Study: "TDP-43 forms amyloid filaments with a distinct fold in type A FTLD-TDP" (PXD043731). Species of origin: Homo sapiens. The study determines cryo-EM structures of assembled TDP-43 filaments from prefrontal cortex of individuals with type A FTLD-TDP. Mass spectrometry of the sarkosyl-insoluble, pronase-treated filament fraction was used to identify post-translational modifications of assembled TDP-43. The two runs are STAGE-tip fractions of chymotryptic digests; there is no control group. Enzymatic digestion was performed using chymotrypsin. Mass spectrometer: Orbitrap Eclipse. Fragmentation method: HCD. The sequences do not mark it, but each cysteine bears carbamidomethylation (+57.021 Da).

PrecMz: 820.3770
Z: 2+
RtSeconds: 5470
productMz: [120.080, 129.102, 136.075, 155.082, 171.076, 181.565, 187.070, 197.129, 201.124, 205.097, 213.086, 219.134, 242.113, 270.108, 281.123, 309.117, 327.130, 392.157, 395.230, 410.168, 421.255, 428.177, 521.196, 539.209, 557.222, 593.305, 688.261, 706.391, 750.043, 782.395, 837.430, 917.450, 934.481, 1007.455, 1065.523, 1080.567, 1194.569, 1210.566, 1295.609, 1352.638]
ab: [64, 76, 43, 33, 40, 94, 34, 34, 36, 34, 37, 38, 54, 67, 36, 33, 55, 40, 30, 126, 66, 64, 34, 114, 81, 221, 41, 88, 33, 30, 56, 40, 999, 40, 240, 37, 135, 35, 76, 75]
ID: EGTGTEMPMIGDRVF (very strong)
Mods: none; Molecular formula: C69H110N18O24S2; Calculated monoisotopic mass: 1638.7382 Da; Explained intensity: 68%; Backbone bonds with an ion: 10 of 14; Protein match: Peptidyl-prolyl cis-trans isomerase FKBP4 (FKBP4, Q02790); Measured neutral mass: 1638.739 Da; Order not shown by the fragments: E1-G2, G11-D12, R13-F15
Peaks accounted for:
- 934.481: y8
- 1065.523: y9
- 593.305: y5
- 1194.569: y10
- 706.391: y6
- 557.222: b6-H2O
- 1295.609: y11
- 1352.638: y12
- 270.108: b3-H2O
- 421.255: y3
- 120.080: imm. F
- 428.177: b5-H2O
- 837.430: y7
- 327.130: b4-H2O
- 688.261: b7-H2O
- 917.450: y8-NH3
- 187.070: b2